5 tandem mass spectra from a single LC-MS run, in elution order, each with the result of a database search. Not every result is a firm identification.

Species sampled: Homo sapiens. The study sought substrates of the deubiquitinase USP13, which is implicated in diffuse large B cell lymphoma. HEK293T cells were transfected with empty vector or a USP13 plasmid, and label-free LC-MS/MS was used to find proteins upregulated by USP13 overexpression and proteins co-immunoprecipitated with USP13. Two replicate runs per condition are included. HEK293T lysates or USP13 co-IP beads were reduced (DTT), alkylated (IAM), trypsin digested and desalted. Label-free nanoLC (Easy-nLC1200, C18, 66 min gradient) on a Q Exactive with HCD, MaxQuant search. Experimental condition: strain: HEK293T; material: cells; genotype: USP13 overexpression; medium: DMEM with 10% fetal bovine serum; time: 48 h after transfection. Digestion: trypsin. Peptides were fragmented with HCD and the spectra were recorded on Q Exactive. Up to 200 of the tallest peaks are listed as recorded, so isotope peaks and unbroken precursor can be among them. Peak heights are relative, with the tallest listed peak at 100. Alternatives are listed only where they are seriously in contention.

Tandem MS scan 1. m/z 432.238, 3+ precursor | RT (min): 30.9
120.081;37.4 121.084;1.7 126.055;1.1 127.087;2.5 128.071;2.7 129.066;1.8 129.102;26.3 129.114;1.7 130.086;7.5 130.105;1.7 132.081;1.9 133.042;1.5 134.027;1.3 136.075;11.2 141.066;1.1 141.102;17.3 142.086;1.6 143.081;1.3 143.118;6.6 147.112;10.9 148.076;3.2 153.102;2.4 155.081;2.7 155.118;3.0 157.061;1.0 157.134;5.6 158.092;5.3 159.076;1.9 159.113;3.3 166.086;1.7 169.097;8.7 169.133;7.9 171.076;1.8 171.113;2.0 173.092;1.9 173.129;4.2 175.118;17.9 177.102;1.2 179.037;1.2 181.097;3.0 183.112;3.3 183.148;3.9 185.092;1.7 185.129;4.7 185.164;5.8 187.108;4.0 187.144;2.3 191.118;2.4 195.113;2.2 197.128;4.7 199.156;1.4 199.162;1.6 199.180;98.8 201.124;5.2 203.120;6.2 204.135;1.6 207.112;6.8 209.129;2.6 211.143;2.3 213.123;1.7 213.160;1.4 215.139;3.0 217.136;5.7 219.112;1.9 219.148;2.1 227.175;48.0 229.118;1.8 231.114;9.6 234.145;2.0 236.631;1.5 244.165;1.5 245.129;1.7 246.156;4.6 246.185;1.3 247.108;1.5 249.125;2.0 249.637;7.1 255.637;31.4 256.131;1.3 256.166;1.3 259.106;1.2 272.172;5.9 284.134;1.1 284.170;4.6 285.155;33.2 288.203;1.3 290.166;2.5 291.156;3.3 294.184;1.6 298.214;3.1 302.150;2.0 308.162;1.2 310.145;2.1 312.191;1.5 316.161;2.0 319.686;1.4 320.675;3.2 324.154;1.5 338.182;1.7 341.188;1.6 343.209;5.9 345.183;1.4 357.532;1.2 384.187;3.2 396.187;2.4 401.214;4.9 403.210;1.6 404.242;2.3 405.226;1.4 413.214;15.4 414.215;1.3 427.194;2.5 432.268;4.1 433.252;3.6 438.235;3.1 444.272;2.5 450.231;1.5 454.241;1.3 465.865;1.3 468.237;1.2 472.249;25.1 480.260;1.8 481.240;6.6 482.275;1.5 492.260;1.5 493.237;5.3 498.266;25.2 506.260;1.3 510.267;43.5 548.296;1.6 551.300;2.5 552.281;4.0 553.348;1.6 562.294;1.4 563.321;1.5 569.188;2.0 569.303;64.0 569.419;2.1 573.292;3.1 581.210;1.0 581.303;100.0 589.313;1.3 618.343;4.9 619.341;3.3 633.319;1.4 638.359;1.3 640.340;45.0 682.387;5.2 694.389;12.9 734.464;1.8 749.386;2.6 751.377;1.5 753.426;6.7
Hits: {"GVPFPTLTWFK via the M+2 peak": "fairly high, 95%"}
PTMs: none
Explained intensity: 24%
Taxon: Homo sapiens
Ions assigned:
y1+ +K: 147.112
y2+ +F: 294.184
y3+ +W: 480.260
y4+ +T: 581.303
y4++: 291.156
y5+ +L: 694.389
y10++: 618.343
b4+: 401.214
b5+ +P: 498.266
y1-NH3+: 130.086
y7-NH3++: 438.235
a2+: 129.102
int. PTL: 312.191
Imm-F: 120.081
Imm-F M+1: 121.084
a2+ M+1: 130.105

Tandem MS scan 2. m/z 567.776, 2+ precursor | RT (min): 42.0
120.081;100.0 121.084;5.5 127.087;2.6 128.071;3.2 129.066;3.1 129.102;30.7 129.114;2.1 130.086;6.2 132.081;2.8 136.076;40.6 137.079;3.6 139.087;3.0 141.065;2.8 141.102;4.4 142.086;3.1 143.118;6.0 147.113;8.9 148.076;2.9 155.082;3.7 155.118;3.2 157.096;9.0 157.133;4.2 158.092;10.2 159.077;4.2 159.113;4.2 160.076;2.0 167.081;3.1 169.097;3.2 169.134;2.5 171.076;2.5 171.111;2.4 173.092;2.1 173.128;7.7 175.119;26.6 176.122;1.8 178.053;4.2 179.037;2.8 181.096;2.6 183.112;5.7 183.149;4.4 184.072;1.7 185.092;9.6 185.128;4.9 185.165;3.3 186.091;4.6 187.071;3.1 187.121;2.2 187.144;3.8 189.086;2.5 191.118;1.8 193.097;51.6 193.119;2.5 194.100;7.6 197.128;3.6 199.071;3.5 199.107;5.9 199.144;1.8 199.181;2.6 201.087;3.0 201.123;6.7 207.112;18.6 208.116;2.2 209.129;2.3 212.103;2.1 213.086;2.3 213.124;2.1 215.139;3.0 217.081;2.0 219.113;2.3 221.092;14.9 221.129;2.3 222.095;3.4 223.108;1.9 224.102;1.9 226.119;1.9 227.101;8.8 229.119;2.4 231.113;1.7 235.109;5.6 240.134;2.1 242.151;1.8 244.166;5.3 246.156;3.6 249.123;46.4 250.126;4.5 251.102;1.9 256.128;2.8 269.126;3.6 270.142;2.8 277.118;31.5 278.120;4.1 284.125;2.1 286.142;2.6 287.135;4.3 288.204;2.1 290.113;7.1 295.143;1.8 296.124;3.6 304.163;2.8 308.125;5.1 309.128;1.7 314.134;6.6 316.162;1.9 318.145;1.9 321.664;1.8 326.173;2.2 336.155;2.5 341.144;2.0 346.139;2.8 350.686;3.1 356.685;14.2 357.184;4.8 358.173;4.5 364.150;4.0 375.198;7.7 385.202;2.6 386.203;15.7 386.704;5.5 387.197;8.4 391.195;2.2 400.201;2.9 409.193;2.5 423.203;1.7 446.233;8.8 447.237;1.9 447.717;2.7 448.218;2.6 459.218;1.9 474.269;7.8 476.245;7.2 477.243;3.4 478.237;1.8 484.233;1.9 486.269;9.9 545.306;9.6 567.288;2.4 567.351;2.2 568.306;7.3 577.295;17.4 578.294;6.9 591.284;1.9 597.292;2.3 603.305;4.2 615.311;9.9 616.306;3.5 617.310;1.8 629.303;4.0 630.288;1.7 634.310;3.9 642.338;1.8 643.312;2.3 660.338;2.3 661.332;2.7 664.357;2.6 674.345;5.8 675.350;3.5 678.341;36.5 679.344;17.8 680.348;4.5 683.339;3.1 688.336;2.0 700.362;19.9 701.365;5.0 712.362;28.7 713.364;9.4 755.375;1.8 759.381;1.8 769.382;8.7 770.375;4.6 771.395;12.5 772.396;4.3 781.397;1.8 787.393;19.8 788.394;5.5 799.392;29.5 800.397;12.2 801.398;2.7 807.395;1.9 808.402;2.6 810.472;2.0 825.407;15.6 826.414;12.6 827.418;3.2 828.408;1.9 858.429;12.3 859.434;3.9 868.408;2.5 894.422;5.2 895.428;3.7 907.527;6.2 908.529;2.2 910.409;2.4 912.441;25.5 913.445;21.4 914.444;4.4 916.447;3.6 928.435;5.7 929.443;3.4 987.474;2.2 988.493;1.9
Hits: {"FESPEVAERA": "fairly high, 95%"}
PTMs: none
Explained intensity: 24%
Taxon: Homo sapiens
Specificity: one end was not made by the enzyme
Ions assigned:
y2+ +RA: 246.156
y3+ +E: 375.198
y4+ +A: 446.233
y5+ +V: 545.306
y6+ +E: 674.345
y7+ +P: 771.395
y7++: 386.203
y8+ +S: 858.429
y9+ +E: 987.474
b2+ +FE: 277.118
b3+ +S: 364.150
y3-NH3+: 358.173
b3-H2O+: 346.139
a2+: 249.123
a3+: 336.155
int. ESP-H2O: 296.124
int. ESP: 314.134
int. PEV: 326.173
Imm-F: 120.081
Imm-R: 129.114
Imm-F M+1: 121.084
a2+ M+1: 250.126
b2+ M+1: 278.120
y7++ M+1: 386.704
y4+ M+1: 447.237
y6+ M+1: 675.350
y7+ M+1: 772.396
y8+ M+1: 859.434

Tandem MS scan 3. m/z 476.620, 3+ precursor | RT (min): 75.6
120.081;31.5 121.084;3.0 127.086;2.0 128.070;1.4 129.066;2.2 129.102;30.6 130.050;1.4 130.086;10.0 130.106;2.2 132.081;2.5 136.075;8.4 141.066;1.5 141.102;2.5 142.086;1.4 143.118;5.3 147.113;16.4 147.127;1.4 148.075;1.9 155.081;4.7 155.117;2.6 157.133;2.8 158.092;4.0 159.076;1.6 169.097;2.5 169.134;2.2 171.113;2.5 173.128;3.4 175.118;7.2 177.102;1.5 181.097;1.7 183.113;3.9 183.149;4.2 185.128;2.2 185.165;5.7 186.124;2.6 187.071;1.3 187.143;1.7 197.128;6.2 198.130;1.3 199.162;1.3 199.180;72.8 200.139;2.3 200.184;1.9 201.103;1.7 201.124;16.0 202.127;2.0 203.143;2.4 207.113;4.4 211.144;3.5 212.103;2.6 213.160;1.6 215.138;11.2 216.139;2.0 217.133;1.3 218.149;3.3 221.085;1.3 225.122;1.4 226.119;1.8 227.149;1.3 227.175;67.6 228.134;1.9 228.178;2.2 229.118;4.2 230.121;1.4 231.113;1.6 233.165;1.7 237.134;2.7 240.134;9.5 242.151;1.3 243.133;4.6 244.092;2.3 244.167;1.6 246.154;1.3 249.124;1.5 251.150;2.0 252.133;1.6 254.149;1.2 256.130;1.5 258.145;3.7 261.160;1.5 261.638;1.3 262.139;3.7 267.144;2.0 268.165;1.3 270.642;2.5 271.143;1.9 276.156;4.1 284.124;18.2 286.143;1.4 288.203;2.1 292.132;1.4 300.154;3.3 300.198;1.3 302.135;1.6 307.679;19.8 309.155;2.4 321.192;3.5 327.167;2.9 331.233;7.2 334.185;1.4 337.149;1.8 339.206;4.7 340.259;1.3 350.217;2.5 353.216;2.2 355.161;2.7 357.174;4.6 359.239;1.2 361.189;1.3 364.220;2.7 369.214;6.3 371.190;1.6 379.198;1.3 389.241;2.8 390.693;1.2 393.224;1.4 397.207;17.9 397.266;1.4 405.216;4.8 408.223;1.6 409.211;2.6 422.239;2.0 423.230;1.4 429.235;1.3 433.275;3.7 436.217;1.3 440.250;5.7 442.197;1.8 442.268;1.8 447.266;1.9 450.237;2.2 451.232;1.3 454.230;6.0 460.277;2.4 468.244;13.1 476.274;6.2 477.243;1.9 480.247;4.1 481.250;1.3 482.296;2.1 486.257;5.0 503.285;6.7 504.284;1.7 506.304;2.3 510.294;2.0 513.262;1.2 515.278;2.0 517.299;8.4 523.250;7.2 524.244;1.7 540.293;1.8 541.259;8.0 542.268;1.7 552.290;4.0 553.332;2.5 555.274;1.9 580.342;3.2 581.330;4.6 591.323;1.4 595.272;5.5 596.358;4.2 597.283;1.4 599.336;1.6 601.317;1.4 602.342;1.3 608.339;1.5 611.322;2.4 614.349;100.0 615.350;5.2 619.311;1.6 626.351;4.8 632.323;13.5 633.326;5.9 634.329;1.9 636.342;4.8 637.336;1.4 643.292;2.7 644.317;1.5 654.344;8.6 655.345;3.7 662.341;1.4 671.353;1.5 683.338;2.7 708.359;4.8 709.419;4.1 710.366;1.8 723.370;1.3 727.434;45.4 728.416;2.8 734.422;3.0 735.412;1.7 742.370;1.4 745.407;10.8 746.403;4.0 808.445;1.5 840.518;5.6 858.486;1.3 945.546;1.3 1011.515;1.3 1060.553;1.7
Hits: none found

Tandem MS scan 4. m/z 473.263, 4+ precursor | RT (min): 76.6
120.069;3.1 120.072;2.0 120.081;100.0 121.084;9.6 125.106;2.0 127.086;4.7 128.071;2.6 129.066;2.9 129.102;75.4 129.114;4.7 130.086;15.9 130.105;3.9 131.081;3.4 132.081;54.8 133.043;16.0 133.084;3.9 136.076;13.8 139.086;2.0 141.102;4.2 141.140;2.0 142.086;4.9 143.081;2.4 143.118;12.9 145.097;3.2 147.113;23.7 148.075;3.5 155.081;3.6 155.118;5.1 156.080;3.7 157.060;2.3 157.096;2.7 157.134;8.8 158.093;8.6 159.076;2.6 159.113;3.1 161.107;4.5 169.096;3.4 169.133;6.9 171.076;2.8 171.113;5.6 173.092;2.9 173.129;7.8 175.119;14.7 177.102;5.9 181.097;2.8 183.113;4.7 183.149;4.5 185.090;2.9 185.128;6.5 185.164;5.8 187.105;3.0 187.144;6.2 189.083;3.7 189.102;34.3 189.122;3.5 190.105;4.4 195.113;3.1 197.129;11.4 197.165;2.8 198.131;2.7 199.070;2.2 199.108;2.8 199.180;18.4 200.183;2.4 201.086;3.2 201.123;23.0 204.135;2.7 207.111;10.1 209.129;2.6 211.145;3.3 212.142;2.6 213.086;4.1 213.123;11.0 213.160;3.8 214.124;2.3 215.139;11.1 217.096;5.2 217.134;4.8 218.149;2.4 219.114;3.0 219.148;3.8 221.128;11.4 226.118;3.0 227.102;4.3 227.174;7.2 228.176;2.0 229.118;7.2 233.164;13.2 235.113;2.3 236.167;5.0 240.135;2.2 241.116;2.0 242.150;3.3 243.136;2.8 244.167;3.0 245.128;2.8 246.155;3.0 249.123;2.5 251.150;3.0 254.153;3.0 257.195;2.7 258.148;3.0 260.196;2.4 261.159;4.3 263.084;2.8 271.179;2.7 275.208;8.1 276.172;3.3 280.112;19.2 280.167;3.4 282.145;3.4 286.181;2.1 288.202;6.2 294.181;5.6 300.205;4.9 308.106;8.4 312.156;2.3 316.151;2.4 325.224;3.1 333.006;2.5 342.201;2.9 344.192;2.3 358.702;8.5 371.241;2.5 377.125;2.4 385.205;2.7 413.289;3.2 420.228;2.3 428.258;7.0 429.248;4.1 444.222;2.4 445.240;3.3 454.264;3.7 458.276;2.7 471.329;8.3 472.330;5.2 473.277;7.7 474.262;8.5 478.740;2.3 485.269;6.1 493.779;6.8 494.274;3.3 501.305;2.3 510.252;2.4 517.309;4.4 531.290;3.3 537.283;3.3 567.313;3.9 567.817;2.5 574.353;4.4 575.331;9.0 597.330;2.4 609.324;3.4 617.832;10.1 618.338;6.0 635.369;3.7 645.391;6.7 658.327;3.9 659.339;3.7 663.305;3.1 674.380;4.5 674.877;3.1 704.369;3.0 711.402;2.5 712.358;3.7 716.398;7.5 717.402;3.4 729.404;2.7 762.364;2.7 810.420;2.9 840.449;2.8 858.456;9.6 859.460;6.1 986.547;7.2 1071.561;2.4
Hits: {"IPHQSPPTKVTEWITR": "very low, 35%"}
Ions assigned:
y1+ +R: 175.119
y2+ +T: 276.172
y4+ +WI: 575.331
y5+ +E: 704.369
y9++: 567.313
y14++: 840.449
b2+ +IP: 211.145
b5++ +HQS: 282.145
b8+ +PPT: 858.456
b9+ +K: 986.547
b9++: 493.779
y1-NH3+: 158.093
y3-H2O+: 371.241
b9-NH3++: 485.269
a2+: 183.149
Imm-R: 129.114
y9++ M+1: 567.817
b8+ M+1: 859.460

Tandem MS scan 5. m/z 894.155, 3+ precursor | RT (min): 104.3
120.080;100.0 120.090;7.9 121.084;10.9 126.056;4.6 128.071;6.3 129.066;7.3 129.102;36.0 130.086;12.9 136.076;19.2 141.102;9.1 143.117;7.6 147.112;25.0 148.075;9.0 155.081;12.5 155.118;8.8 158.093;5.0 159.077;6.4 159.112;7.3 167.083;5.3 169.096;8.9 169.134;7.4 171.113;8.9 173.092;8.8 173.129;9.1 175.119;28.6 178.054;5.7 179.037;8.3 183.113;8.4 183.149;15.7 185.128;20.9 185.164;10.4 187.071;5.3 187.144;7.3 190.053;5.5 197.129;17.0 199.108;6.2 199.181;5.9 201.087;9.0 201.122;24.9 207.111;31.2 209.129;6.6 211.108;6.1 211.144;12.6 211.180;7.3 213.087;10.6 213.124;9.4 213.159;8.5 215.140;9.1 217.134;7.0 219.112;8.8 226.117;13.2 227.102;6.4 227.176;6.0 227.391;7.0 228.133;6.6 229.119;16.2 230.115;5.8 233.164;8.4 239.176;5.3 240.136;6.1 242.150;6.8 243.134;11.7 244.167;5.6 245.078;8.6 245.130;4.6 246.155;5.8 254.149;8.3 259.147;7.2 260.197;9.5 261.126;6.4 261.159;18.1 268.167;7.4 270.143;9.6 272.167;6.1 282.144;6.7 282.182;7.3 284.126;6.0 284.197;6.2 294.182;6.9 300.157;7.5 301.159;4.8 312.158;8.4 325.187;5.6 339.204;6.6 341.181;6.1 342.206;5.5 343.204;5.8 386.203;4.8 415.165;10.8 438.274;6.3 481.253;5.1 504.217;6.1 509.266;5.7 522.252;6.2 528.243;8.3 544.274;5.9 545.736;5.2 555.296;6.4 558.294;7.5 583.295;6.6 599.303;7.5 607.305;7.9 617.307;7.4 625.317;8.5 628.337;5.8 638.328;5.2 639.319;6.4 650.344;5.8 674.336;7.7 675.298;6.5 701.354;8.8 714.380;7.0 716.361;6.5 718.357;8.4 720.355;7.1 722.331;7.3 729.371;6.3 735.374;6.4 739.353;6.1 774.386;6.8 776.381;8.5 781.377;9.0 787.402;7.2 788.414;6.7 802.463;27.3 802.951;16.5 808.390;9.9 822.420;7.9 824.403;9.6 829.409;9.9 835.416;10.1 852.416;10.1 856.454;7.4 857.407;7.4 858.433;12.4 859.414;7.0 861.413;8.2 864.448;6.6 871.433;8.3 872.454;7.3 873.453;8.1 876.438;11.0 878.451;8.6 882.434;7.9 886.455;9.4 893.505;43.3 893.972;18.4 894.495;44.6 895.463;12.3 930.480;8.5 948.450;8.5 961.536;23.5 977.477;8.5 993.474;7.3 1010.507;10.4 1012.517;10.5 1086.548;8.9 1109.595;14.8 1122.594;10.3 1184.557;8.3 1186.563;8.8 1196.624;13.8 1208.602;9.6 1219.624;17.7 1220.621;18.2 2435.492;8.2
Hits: {"APIRMM(+15.99)ITSQDVLHSWAVPTLGLK": "very low, 30%", "APIRM(+15.99)MITSQDVLHSWAVPTLGLK": "very low, 25%"}
The peaks do not settle the modification site.
Ions assigned, taking the likeliest candidate:
y1+ +K: 147.112
y2+ +L: 260.197
y3++ +G: 159.112
b2+ +AP: 169.096
b3+ +I: 282.182
b4+ +R: 438.274
b6+ +MM(+15.99): 716.361
b8+ +IT: 930.480
b9++ +S: 509.266
b17++: 977.477
y1-H2O+: 129.102
y1-NH3+: 130.086
a2+: 141.102